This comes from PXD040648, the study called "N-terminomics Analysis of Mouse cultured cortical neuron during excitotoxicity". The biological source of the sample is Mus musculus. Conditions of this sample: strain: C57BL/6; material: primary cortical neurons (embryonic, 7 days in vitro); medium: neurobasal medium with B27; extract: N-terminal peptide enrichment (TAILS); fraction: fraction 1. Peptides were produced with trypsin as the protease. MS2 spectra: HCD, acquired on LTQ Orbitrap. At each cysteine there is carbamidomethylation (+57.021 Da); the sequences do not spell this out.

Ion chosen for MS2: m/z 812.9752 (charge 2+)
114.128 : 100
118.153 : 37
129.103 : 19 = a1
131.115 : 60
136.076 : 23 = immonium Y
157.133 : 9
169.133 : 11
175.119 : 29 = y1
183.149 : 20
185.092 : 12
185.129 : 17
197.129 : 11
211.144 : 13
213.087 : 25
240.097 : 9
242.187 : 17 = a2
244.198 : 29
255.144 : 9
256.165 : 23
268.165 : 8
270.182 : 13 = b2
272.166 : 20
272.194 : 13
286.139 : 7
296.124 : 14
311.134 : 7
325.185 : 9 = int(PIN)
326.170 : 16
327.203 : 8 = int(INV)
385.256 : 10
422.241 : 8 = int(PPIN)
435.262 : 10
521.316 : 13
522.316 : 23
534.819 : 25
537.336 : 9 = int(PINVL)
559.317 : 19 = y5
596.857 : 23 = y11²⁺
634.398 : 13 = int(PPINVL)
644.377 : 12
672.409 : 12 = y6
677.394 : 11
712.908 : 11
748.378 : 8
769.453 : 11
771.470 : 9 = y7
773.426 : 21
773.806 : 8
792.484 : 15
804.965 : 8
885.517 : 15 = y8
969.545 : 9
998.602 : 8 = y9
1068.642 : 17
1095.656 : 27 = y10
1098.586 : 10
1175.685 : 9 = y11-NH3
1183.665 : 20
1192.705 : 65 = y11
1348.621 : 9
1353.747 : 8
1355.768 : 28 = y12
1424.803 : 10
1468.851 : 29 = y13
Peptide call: [+28.0313]-QIYPPINVLPSLSR, probability 90%
Precursor error: +0.6 ppm | Explained intensity: 35% | Cleavages seen: 10 of 13 | Source protein: V-type proton ATPase subunit B, brain isoform (Atp6v1b2, P62814) | Measured neutral mass: 1623.936 Da | Stretches of unproven order: P10-S13